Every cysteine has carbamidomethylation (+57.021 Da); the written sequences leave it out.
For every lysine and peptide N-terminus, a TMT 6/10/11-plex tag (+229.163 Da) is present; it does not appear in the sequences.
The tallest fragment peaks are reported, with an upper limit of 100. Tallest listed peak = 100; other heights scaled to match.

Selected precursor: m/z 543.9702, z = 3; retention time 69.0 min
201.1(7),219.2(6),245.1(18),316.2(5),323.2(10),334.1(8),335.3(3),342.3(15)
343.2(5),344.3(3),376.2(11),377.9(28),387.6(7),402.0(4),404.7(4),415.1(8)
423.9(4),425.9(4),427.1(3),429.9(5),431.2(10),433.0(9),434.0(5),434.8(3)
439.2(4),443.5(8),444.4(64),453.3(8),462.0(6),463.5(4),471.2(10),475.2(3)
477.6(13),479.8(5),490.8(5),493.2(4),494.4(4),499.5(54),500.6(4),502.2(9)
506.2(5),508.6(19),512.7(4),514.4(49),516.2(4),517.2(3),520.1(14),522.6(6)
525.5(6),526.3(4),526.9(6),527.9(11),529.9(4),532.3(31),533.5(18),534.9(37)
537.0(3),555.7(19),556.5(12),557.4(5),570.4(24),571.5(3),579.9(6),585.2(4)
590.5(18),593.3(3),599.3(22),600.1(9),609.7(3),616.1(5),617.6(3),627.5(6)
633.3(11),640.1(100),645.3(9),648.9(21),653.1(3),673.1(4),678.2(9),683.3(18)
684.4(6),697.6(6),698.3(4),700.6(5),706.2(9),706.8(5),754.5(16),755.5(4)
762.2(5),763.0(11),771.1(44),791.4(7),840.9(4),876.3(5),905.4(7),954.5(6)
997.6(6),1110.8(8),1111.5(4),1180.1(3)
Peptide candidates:
* IGGILANELSVDEA (prob. 90%)
PTMs: only the fixed ones | Matched intensity: 43% | Bond coverage: 8 of 13 | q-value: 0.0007 | Specificity: one end was not made by the enzyme | Order not shown by the fragments: I1-I4, N7-E8, D12-E13
Fragment annotation: 334.1 y3; 433.0 y4; 520.1 y5; 633.3 y6; 570.4 b4; 683.3 b5; 342.3 b5^2+; 754.5 b6; 377.9 b6^2+; 997.6 b8; 499.5 b8^2+; 1110.8 b9; 555.7 b9^2+; 599.3 b10^2+; 648.9 b11^2+; 771.1 b13^2+; 201.1 y2-H2O; 415.1 y4-H2O; 502.2 y5-H2O; 590.5 b10-H2O^2+; 640.1 b11-H2O^2+; 571.5 b4 isotope; 684.4 b5 isotope; 755.5 b6 isotope

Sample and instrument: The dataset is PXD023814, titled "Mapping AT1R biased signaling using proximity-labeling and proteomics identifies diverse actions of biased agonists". This one is from Homo sapiens. Recorded for this sample: material: cells (streptavidin-enriched proximity-labeled proteins); genotype: doxycycline-inducible AT1R-APEX overexpression; extract: biotin-streptavidin enrichment; method: TMT multiplexed labeling, Orbitrap. Digest: trypsin. The spectra were recorded with CID fragmentation. Low-resolution MS/MS; allow 0.5 m/z on fragment masses.